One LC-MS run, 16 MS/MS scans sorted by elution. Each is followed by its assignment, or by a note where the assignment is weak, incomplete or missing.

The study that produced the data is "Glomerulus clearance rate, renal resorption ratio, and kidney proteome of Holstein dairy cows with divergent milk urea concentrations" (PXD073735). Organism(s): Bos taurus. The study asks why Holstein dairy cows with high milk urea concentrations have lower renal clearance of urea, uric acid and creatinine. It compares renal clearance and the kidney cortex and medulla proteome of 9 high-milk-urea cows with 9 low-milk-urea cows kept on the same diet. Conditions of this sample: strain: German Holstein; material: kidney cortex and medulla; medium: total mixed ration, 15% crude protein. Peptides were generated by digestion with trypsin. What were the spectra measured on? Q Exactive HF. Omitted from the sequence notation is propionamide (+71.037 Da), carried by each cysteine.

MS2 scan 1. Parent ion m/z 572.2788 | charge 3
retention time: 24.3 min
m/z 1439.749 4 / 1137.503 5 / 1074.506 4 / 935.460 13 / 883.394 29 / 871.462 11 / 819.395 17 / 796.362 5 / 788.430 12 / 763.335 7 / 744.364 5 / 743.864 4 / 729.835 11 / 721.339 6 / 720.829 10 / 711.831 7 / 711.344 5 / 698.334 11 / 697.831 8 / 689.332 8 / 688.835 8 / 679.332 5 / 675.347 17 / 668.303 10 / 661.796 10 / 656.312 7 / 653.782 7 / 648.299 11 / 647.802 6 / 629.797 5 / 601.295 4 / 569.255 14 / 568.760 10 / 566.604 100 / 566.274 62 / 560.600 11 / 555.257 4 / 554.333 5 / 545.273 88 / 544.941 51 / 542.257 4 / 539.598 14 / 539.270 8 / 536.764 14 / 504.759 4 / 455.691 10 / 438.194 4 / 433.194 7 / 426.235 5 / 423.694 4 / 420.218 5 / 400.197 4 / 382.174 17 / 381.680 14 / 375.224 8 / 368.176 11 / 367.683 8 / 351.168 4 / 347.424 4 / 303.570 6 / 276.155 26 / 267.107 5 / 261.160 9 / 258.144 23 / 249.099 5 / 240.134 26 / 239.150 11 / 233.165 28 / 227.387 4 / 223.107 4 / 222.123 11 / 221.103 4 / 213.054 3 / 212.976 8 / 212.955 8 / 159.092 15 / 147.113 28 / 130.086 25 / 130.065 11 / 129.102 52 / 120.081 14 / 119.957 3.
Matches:
1. QKEQEHM(+15.99)INWVEK (confident)
Order taken from the database: Q1-K2, E3-Q4, N9-W10
What each peak is:
* 120.081 = b2-H2O++
* 129.102 = y1-H2O
* 130.086 = y1-NH3
* 147.113 = y1
* 159.092 = imm W
* 239.150 = b2-H2O
* 240.134 = b2-NH3
* 249.099 = int(EH-H2O)
* 258.144 = y2-H2O
* 267.107 = int(EH)
* 276.155 = y2
* 375.224 = y3
* 381.680 = b6-H2O++
* 382.174 = b6-NH3++
* 400.197 = int(NWV)
* 455.691 = b7-NH3++
* 536.764 = y8++
* 566.274 = precursor-H2O+++
* 566.604 = precursor-NH3+++
* 568.760 = b9-H2O++
* 569.255 = b9-NH3++
* 601.295 = y9++
* 656.312 = y10-H2O++
* 661.796 = b10-H2O++
* 675.347 = y5
* 711.344 = b11-H2O++
* 711.831 = b11-NH3++
* 720.829 = y11-H2O++
* 729.835 = y11++
* 763.335 = b6-NH3
* 788.430 = y6
* 871.462 = y7-CH4SO
* 935.460 = y7
* 1137.503 = b9-NH3
Another precursor seems to contribute: LFSGATM(+15.99)ASSR, 2+, precursor 572.28. Ions: b2 261.160, y4 420.218, y6 668.303, y8 796.362, y9 883.394

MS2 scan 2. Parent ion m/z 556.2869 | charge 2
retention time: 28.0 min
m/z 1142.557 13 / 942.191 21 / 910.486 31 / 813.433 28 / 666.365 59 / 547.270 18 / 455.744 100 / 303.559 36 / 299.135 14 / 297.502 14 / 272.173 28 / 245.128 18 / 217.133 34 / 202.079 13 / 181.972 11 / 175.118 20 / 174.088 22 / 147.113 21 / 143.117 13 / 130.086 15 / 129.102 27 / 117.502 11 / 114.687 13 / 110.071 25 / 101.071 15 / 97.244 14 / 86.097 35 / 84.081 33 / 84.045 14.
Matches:
1. NSPFGSIHPR (confident)
Order taken from the database: N1-S2, G5-H8
What each peak is:
* 86.097 = imm L/I
* 110.071 = imm H
* 174.088 = a2
* 175.118 = y1
* 202.079 = b2
* 217.133 = int(PF-CO)
* 245.128 = int(PF)
* 272.173 = y2
* 299.135 = b3
* 455.744 = y8++
* 547.270 = precursor-H2O++
* 666.365 = y6
* 813.433 = y7
* 910.486 = y8

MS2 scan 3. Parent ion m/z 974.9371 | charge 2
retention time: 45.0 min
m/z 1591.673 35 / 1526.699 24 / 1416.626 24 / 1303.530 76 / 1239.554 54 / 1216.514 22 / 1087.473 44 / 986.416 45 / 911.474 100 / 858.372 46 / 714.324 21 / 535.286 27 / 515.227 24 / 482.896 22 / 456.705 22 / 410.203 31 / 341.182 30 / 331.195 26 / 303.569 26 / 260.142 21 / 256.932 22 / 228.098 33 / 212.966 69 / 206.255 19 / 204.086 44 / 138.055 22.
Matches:
1. ASSICISETGAGSDSFAM(+15.99)K (fairly confident)
Order taken from the database: A1-C5, G10-A11, G12-S13, D14-K19
What each peak is:
* 228.098 = b3-H2O
* 341.182 = b4-H2O
* 515.227 = b5-H2O
* 535.286 = y5-CH4SO
* 714.324 = y6
* 858.372 = y8
* 986.416 = y10
* 1087.473 = y11
* 1216.514 = y12
* 1239.554 = y13-CH4SO
* 1303.530 = y13
* 1416.626 = y14

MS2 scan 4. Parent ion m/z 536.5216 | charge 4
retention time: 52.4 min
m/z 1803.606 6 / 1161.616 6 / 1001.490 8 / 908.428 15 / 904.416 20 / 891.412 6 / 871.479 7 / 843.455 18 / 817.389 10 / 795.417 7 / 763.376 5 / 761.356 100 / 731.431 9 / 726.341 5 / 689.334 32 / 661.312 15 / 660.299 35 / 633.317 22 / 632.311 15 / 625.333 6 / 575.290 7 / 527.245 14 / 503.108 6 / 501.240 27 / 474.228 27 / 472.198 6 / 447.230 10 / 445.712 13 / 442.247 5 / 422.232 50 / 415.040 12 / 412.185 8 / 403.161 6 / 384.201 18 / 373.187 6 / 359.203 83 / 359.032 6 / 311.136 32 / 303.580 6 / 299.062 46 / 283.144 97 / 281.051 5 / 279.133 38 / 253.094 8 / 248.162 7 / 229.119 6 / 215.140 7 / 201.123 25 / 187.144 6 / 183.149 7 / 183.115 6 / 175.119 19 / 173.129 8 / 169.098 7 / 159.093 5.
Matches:
1. LTTIIEEAEAAPSQGGGASGQR (fairly confident)
Order taken from the database: L1-T2, T3-A8, E9-A11, G17-A18, S19-Q21
What each peak is:
* 175.119 = y1
* 187.144 = a2
* 215.140 = b2
* 447.230 = y4
* 501.240 = y11++
* 575.290 = y6
* 632.311 = y7
* 689.334 = y8
* 817.389 = y9
* 871.479 = b8
* 904.416 = y10
* 1001.490 = y11
Another precursor seems to contribute: YFTWDPSR, 2+, precursor 536.25. Ions: b2 311.136, y3 359.203, b3 412.185, y4 474.228, y6 761.356, y7 908.428

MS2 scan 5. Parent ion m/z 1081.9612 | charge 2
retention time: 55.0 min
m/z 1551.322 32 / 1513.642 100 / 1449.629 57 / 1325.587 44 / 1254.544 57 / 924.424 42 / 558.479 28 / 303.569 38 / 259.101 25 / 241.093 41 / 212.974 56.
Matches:
1. NGSYDIGMACGVESM(+15.99)SLADR (fairly confident)
Order taken from the database: N1-S3, Y4-I6, G7-M8, C10-V12, E13-R20
What each peak is:
* 241.093 = b3-H2O
* 259.101 = b3
* 924.424 = y8
* 1254.544 = y11
* 1325.587 = y12
* 1513.642 = y14

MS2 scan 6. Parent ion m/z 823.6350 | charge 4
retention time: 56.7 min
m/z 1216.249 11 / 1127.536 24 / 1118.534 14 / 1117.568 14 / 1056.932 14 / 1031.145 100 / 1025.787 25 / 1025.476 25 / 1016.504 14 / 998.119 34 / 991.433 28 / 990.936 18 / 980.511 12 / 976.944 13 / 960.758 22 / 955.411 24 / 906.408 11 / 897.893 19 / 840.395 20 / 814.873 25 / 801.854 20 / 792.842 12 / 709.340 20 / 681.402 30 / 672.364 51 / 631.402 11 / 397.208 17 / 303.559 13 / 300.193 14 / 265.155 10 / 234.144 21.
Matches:
1. TVVIRPQEQEMADDFDHYTNTYQIYSK (fairly confident)
Order taken from the database: T1-V2, I4-M11, F15-D16, H17-Y18, N20-I24, S26-K27
What each peak is:
* 234.144 = y2
* 300.193 = b3
* 397.208 = y3
* 709.340 = y11++
* 840.395 = y13++
* 897.893 = y14++
* 955.411 = y15++
* 990.936 = y16++
* 991.433 = y16++ isotope
* 998.119 = y24+++
* 1016.504 = y8
* 1031.145 = y25+++
* 1117.568 = y9

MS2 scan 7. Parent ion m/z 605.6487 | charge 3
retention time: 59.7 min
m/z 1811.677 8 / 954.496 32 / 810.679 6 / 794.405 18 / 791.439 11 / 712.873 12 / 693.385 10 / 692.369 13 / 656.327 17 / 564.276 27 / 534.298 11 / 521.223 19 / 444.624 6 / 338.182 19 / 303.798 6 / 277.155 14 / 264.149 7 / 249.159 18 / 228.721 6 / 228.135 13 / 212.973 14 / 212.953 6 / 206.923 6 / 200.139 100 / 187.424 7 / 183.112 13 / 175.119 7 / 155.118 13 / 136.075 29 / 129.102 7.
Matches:
1. NIYLEDIYVKPEYR (confident)
Order taken from the database: N1-I2, E5-D6, P11-E12
What each peak is:
* 136.075 = imm Y
* 175.119 = y1
* 200.139 = a2
* 228.135 = b2
* 249.159 = int(IY-CO)
* 277.155 = int(IY)
* 338.182 = y2
* 521.223 = int(YLED)
* 534.298 = y8++
* 564.276 = y4
* 656.327 = y10++
* 692.369 = y5
* 712.873 = y11++
* 791.439 = y6
* 794.405 = y12++
* 954.496 = y7

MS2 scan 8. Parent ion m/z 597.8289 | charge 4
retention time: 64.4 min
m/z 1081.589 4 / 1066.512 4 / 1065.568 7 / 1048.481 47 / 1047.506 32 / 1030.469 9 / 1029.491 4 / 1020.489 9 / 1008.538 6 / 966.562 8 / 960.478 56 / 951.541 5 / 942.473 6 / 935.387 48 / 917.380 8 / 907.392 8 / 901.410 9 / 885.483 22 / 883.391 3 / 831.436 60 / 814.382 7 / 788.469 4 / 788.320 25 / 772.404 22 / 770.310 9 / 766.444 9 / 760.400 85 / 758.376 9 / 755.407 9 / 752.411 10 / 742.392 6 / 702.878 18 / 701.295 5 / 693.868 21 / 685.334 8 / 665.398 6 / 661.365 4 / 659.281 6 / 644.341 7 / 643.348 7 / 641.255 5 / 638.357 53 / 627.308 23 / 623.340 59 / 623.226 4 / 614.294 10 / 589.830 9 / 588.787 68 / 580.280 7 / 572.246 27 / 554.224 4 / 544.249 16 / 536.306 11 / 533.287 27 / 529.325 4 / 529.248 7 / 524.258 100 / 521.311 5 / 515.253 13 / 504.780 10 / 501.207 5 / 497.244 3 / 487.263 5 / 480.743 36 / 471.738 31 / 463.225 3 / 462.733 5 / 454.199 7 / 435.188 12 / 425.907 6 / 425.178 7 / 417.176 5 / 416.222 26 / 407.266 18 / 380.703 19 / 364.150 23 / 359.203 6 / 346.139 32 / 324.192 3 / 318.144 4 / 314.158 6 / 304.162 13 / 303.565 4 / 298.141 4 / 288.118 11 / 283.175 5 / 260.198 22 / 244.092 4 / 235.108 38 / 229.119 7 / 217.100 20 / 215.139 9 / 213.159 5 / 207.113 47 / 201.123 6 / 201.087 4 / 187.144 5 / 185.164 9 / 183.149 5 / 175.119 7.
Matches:
1. KMGLVDQLVEPLGPGVKPPEER (confident)
Order taken from the database: K1-D6, P14-V16, P18-E20
What each peak is:
* 175.119 = y1
* 207.113 = b4-NH3++
* 304.162 = y2
* 314.158 = y5++
* 425.907 = y12+++
* 504.780 = y9++
* 521.311 = int(PLGPGV)
* 533.287 = y10++
* 589.830 = y11++
* 627.308 = y5
* 638.357 = y12++
* 644.341 = b6
* 693.868 = y13-H2O++
* 702.878 = y13++
* 752.411 = y14++
* 755.407 = y6
* 772.404 = b7
* 885.483 = b8
* 1008.538 = y9
* 1065.568 = y10

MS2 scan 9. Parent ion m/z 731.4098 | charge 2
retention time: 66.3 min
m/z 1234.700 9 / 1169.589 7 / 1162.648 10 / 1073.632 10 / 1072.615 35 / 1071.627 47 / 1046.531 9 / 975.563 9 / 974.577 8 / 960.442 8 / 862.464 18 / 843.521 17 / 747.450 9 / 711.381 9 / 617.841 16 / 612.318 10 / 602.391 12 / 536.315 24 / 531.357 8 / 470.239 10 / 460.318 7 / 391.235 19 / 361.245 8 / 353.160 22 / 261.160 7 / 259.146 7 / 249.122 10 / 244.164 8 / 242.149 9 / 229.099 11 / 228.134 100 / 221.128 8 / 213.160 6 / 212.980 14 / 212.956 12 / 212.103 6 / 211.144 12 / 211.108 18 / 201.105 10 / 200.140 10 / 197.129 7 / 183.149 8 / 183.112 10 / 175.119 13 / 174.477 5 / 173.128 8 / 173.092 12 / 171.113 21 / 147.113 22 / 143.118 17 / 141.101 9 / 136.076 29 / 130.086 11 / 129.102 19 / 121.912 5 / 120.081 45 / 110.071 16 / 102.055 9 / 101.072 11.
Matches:
1. INYPMLQAAVTLK (confident)
Order taken from the database: I1-N2, L6-Q7, T11-L12
What each peak is:
* 101.072 = imm Q
* 129.102 = y1-H2O
* 130.086 = y1-NH3
* 136.076 = imm Y
* 143.118 = int(AV-CO)
* 147.113 = y1
* 171.113 = int(AV)
* 200.140 = a2
* 201.105 = int(PM-CO)
* 211.108 = b2-NH3
* 228.134 = b2
* 229.099 = int(PM)
* 242.149 = int(LQ)
* 361.245 = y3
* 460.318 = y4
* 470.239 = b4-H2O
* 531.357 = y5
* 536.315 = y10++
* 602.391 = y6
* 612.318 = int(PMLQAA)
* 617.841 = y11++
* 843.521 = y8
* 974.577 = y9
* 1071.627 = y10
* 1234.700 = y11

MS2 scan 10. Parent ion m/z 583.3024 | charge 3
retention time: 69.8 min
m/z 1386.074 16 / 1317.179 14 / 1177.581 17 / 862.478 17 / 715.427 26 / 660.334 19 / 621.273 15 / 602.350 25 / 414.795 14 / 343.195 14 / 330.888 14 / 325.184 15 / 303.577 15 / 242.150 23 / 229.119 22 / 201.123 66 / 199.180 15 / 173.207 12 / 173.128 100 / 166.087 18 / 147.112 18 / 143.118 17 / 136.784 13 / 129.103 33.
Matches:
1. SLAAVEPSMM(+15.99)LLENVK (leaning)
2. SLAAVEPSM(+15.99)MLLENVK (doubtful)
What each peak is (top candidate):
* 129.103 = y1-H2O
* 147.112 = y1
* 173.128 = a2
* 201.123 = b2
* 229.119 = int(VE)
* 242.150 = int(AAV)
* 325.184 = b4-H2O
* 343.195 = b4
* 602.350 = y5
* 715.427 = y6
* 862.478 = y7
* 1177.581 = y10

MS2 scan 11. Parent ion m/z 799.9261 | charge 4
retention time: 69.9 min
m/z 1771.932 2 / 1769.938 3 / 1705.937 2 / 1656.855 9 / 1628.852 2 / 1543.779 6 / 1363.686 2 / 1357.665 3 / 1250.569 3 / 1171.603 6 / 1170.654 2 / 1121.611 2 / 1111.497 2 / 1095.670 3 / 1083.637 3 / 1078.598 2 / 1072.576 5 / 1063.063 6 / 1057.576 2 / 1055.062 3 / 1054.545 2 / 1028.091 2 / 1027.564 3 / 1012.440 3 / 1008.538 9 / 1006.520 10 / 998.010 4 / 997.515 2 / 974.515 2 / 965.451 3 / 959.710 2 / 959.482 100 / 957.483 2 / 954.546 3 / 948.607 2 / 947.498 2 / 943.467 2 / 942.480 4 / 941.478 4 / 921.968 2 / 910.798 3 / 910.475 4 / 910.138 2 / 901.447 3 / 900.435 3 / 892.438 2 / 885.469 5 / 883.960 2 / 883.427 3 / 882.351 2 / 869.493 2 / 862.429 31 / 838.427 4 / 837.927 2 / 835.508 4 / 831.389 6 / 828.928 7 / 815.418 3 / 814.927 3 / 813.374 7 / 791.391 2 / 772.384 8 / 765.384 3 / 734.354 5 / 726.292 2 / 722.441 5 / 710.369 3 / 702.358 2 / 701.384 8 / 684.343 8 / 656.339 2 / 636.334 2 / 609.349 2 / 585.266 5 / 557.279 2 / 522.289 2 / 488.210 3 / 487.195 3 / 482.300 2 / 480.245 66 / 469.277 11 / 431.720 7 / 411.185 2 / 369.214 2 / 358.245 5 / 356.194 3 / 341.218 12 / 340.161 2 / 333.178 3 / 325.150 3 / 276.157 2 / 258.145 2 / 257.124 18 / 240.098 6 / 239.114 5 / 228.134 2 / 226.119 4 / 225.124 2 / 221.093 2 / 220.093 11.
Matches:
1. LVQQPQNM(+15.99)STFINRPALGILPPENFVEK (fairly confident)
Order taken from the database: L1-Q3, P5-M8, S9-T10, F11-G18, F25-V26, E27-K28
What each peak is:
* 226.119 = int(QP)
* 228.134 = int(VQ)
* 257.124 = int(QQ)
* 258.145 = y2-H2O
* 276.157 = y2
* 340.161 = int(PQN)
* 341.218 = b3
* 356.194 = int(VQQ)
* 431.720 = y7++
* 469.277 = b4
* 480.245 = y8++
* 487.195 = int(PQNM(+15.99))
* 488.210 = int(PENF)
* 522.289 = y4
* 585.266 = int(PPENF)
* 636.334 = y5
* 765.384 = y6
* 862.429 = y7
* 910.138 = y24+++
* 910.475 = y24+++ isotope
* 941.478 = y8-H2O
* 942.480 = y8-H2O isotope
* 959.482 = y8
* 997.515 = b18-H2O++
* 998.010 = b18-NH3++
* 1006.520 = b18++
* 1027.564 = y18++
* 1054.545 = y9-H2O
* 1063.063 = b19++
* 1072.576 = y9
* 1121.611 = y20++

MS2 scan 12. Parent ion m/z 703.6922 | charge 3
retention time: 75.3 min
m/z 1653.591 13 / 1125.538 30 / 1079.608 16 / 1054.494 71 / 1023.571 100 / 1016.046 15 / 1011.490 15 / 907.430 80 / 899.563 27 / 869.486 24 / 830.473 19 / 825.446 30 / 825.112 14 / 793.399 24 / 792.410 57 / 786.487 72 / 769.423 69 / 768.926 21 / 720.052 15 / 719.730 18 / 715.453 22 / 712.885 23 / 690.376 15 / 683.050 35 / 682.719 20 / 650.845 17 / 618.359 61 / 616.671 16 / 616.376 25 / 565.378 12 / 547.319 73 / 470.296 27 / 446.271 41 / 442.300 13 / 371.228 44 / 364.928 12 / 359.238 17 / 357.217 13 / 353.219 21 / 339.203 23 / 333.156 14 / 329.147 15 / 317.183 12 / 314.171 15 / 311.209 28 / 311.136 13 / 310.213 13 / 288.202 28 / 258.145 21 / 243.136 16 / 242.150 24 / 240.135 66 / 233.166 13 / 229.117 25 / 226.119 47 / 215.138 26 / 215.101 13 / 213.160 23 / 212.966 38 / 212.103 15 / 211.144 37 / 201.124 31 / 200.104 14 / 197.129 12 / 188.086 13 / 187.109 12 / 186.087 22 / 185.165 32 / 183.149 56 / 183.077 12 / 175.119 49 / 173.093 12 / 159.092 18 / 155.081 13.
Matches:
1. GTVIVLGAGDTAFDCATSALR (confident)
Order taken from the database: G1-V3, L6-T11
What each peak is:
* 175.119 = y1
* 186.087 = int(GAG)
* 240.135 = b3-H2O
* 242.150 = int(LGA)
* 258.145 = b3
* 288.202 = y2
* 353.219 = b4-H2O
* 359.238 = y3
* 371.228 = b4
* 442.300 = a5
* 446.271 = y4
* 470.296 = b5
* 547.319 = y5
* 565.378 = b6-H2O
* 618.359 = y6
* 792.410 = y7
* 907.430 = y8
* 1054.494 = y9
* 1125.538 = y10
Another precursor seems to contribute: AGPLVEAQPNVDKLVEDHLAVQSLIR, 4+, precursor 703.64. Ions: b3 226.119, b4 339.203, y5 616.376, y7 786.487, y8 899.563

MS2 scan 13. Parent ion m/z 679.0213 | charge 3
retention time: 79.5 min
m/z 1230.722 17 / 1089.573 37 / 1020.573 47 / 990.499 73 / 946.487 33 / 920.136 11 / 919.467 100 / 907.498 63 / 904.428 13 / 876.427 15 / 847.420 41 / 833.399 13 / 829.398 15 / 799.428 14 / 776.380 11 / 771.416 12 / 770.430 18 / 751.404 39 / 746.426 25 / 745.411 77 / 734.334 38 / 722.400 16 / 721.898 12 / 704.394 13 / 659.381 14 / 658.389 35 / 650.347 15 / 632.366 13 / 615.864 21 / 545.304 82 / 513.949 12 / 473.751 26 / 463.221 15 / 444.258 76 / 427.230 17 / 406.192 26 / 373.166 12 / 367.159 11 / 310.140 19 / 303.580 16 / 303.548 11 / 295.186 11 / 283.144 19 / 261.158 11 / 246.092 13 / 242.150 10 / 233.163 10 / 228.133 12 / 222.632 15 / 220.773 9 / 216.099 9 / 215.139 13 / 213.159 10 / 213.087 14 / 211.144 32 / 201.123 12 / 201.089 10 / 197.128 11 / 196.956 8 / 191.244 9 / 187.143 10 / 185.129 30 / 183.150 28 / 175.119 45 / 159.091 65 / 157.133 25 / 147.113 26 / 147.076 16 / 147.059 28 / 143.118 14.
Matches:
1. LAAESDFIVVACSLTPATR (confident)
Order taken from the database: L1-A2, A3-F7, P16-T18
What each peak is:
* 157.133 = a2
* 175.119 = y1
* 185.129 = b2
* 187.143 = int(LT-CO)
* 197.128 = int(LT-H2O)
* 201.089 = int(AE)
* 201.123 = int(SL)
* 213.159 = int(IV)
* 215.139 = int(LT)
* 222.632 = y4++
* 233.163 = int(FI-CO)
* 246.092 = int(AC)
* 261.158 = int(FI)
* 427.230 = y4-NH3
* 444.258 = y4
* 463.221 = int(SDFI)
* 545.304 = y5
* 658.389 = y6
* 734.334 = b7
* 745.411 = y7
* 847.420 = b8
* 919.467 = y8
* 946.487 = b9
* 990.499 = y9
* 1089.573 = y10

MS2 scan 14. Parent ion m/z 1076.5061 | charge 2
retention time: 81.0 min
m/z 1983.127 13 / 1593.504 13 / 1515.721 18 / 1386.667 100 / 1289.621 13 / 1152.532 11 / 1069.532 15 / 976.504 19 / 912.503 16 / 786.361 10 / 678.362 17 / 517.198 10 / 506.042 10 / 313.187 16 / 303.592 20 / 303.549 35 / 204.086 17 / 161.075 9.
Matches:
1. GMFTSIEPGYYLDGEFGIR (fairly confident)
Order taken from the database: G1-I6, G9-Y10, Y11-D13, G14-R19
What each peak is:
* 161.075 = a2
* 678.362 = y6
* 1069.532 = y9
* 1289.621 = y11
* 1386.667 = y12
* 1515.721 = y13

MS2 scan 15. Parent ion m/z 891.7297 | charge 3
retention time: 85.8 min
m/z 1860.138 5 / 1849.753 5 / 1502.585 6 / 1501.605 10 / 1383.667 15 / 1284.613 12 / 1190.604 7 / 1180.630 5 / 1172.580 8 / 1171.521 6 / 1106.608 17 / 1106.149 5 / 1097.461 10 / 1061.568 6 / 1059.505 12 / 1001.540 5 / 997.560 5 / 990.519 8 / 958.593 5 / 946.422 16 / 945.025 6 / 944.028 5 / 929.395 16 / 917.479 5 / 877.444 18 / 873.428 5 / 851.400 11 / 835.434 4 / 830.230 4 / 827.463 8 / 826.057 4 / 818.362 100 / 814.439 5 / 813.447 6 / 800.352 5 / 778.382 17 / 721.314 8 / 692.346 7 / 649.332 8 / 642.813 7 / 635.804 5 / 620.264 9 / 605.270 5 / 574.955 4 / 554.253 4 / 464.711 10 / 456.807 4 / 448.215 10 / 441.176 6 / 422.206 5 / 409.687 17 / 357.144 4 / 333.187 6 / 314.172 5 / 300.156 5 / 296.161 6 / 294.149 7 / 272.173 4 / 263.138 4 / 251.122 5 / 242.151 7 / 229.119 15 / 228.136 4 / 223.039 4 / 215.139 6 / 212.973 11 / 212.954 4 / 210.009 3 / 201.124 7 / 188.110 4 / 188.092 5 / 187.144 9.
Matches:
1. MFSSGIDLMDMASDLLQPTGDDSAR (fairly confident)
Order taken from the database: M1-L8, M9-D10, M11-D14, G20-D21, S23-R25
What each peak is:
* 201.124 = int(ID-CO)
* 229.119 = int(ID)
* 242.151 = int(LQ)
* 251.122 = a2
* 333.187 = y3
* 409.687 = y8++
* 448.215 = y4
* 464.711 = y9-H2O++
* 605.270 = b6-H2O
* 620.264 = y6
* 635.804 = y12-NH3++
* 721.314 = y7
* 800.352 = y8-H2O
* 818.362 = y8
* 851.400 = b8
* 929.395 = y9-NH3
* 946.422 = y9
* 1059.505 = y10
* 1097.461 = b10
* 1172.580 = y11
* 1501.605 = b14

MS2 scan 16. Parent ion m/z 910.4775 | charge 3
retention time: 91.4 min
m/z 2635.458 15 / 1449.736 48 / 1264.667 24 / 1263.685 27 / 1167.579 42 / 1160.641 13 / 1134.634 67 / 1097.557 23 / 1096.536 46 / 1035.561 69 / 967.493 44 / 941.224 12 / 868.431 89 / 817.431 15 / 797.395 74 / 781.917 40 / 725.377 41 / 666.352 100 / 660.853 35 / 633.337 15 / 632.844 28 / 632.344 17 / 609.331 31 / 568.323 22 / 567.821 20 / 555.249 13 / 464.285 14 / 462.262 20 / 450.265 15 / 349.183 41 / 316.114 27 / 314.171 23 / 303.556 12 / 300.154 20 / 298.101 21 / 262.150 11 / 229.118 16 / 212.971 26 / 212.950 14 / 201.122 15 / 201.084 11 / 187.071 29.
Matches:
1. VPGPVLTLEEVEGELAEVAMGFLSSR (fairly confident)
Order taken from the database: V1-V5, L6-E10, G13-E14, S25-R26
What each peak is:
* 187.071 = int(EG)
* 201.084 = int(AE)
* 201.122 = int(LS)
* 229.118 = int(EV)
* 262.150 = y2
* 298.101 = int(EGE-H2O)
* 300.154 = int(GEL)
* 314.171 = int(ELA)
* 316.114 = int(EGE)
* 349.183 = y3
* 450.265 = b5
* 462.262 = y4
* 464.285 = int(PGPVL)
* 609.331 = y5
* 666.352 = y6
* 797.395 = y7
* 868.431 = y8
* 967.493 = y9
* 1035.561 = b10
* 1096.536 = y10
* 1134.634 = b11
* 1167.579 = y11
* 1263.685 = b12
* 1449.736 = b14